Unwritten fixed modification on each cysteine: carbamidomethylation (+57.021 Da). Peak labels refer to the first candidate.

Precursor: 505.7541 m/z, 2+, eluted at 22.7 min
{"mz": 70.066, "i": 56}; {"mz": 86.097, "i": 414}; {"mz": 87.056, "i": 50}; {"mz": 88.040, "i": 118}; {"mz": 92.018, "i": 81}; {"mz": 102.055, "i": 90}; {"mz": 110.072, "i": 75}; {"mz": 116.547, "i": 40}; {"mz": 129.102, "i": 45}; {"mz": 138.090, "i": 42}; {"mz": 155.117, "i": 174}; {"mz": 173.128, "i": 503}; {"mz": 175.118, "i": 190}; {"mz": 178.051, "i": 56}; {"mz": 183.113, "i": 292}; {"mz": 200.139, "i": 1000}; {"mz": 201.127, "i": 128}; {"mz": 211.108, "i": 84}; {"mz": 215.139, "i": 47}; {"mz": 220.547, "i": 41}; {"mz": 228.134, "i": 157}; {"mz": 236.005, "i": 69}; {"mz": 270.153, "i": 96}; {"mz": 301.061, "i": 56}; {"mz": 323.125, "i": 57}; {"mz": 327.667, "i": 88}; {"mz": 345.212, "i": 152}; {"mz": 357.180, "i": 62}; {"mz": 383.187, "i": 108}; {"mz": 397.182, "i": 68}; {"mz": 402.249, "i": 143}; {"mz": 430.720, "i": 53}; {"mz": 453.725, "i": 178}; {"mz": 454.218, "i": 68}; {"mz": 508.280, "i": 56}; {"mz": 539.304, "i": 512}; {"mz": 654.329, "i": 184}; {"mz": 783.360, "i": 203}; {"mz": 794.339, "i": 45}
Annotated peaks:
mz,ion
86.097,immonium L/I
87.056,a1
88.040,immonium D
102.055,immonium E
110.072,immonium H
175.118,y1
200.139,a2
211.108,b2-17
228.134,b2
270.153,y4(2+)
327.667,y5(2+)
357.180,b3
383.187,y6-18(2+)
402.249,y3
539.304,y4
654.329,y5
783.360,y6
Best hit: NLEDHNIR (99%)
Monoisotopic mass: 1009.4941 Da
Mass error: -0.5 ppm
Share of listed intensity explained: 61%
Bonds covered: 5 of 7
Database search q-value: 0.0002
Source protein: NADH oxidase (nox, A0A0H2UQZ4)
Position in protein: 213-220
Observed mass: 1009.494 Da
Order taken from the database: N1-L2, N6-I7

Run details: The sample material stems from Streptococcus pneumoniae TIGR4. Recorded for this sample: strain: TIGR4; material: purified 70S ribosome; extract: in-gel trypsin digest, three gel slices. Digestion enzyme: trypsin. Recorded on Q Exactive HF.